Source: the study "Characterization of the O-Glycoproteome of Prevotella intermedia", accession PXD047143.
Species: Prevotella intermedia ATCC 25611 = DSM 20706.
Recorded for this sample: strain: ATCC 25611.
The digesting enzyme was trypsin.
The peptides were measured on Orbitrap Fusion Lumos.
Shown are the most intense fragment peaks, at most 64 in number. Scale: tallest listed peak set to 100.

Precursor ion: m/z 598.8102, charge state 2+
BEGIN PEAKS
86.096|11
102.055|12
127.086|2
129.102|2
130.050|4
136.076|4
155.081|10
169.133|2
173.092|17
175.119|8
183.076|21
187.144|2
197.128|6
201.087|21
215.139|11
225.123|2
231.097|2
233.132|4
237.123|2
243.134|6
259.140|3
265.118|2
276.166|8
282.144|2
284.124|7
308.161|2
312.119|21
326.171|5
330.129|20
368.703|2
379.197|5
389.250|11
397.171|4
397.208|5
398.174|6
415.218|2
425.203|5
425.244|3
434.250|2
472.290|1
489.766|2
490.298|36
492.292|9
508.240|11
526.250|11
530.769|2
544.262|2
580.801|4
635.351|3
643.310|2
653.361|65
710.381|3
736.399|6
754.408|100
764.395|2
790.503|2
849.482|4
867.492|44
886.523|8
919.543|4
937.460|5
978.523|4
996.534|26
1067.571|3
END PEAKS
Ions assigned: [(175.12, "y1 +R"), (276.17, "y2 +T"), (389.25, "y3 +L"), (490.30, "y4 +T"), (653.36, "y5 +Y"), (754.41, "y6 +T"), (867.49, "y7 +L"), (434.25, "y7²⁺"), (996.53, "y8 +E"), (1067.57, "y9 +A"), (201.09, "b2 +EA"), (330.13, "b3 +E"), (544.26, "b5 +LT"), (259.14, "y2-NH3"), (472.29, "y4-H2O"), (635.35, "y5-H2O"), (736.40, "y6-H2O"), (368.70, "y6-H2O²⁺"), (849.48, "y7-H2O"), (425.24, "y7-H2O²⁺"), (978.52, "y8-H2O"), (489.77, "y8-H2O²⁺"), (183.08, "b2-H2O"), (312.12, "b3-H2O"), (425.20, "b4-H2O"), (526.25, "b5-H2O"), (102.06, "a1"), (173.09, "a2"), (187.14, "internal LT-CO"), (197.13, "internal LT-H2O"), (215.14, "internal LT"), (225.12, "internal EL-H2O"), (237.12, "internal TY-CO"), (243.13, "internal EL"), (265.12, "internal TY"), (415.22, "internal AELT"), (86.10, "L/I immonium"), (136.08, "Y immonium")]
Possible peptides:
#1 EAELTYTLTR (99%)
Molecular formula: C52H85N13O19